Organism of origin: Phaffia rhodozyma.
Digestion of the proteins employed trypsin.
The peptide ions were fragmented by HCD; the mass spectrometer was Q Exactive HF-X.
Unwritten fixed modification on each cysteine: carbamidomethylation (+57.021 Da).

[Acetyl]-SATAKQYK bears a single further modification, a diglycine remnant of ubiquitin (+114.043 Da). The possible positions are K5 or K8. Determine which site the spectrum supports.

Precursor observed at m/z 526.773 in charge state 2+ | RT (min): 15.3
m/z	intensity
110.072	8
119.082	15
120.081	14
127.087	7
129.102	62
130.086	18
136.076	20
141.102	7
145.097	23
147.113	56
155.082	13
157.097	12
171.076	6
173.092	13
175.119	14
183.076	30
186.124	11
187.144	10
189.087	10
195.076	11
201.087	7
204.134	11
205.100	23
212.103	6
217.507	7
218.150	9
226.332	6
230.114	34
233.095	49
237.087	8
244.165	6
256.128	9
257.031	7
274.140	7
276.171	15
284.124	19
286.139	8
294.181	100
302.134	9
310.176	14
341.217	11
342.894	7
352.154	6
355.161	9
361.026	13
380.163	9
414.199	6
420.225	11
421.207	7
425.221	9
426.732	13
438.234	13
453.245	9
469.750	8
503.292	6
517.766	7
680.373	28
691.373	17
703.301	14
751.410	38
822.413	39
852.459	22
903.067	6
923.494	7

So it is K5: [Acetyl]-SATAK[GG]QYK. Localization to K5 is in line with y1 at 147.113, y2 at 310.176 and y3 at 438.234; localization to K8 is not.

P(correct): 0.99
Peak assignments:
- y1-H2O, 129.102
- y1-NH3, 130.086
- immonium Y, 136.076
- y1, 147.113
- a2, 173.092
- b2-H2O, 183.076
- b2, 201.087
- a3, 274.140
- b3-H2O, 284.124
- b3, 302.134
- y2, 310.176
- b4-H2O, 355.161
- y3-H2O, 420.225
- y3-NH3, 421.207
- y6^2, 426.732
- y3, 438.234
- y7-H2O^2, 453.245
- prec-H2O^2, 517.766
- y4, 680.373
- y5, 751.410
- y6, 852.459
- y7, 923.494